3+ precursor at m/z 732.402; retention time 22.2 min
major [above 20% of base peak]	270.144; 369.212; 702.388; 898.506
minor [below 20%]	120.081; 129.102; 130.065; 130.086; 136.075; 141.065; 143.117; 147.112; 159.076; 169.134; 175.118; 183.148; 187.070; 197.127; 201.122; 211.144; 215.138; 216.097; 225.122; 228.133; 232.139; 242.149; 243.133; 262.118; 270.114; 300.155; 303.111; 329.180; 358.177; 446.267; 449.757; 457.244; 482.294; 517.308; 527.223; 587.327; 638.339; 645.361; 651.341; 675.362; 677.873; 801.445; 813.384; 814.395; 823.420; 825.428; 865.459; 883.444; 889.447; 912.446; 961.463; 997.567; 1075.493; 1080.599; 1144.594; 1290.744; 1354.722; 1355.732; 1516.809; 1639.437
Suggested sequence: (+27.99)-GALVLNTGSPLM(+15.99)VPVGQATLGR [strong]
Mods: formylation on the N-terminus and oxidation on M12
Molecular formula: C95H163N27O30S
Monoisotopic mass: 2194.1780 Da
Explained intensity: 76%
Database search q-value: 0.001
Observed mass: 2194.184 Da
Order taken from the database: G1-L3, N6-S9, P10-L11, T19-L20
Ion assignments: 141.065: int(TG-H2O), 159.076: int(TG), 169.134: int(VP-CO), 175.118: y1, 183.148: int(PL-CO), 197.127: int(VP), 211.144: int(PL), 215.138: int(TL), 216.097: int(NT), 228.133: int(LN), 232.139: y2, 242.149: a3, 270.144: b3, 329.180: int(LNT), 358.177: int(PLM(+15.99)), 369.212: b4, 446.267: y4, 449.757: y9²⁺, 457.244: int(PLM(+15.99)V), 482.294: b5, 517.308: y5, 645.361: y6, 677.873: y13²⁺, 702.388: y7, 801.445: y8, 823.420: b9-H2O, 898.506: y9, 997.567: y10, 1144.594: y11, 1290.744: y13-CH4SO, 1354.722: y13, 1355.732: y13 isotope

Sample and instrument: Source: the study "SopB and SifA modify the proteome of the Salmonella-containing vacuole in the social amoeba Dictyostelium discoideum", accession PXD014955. Species in the dataset: Dictyostelium discoideum and Salmonella enterica subsp. enterica serovar Typhimurium str. 14028S. Sample conditions: fraction: gel slice 6. The proteins were cleaved with trypsin. Instrument: Q Exactive, HCD.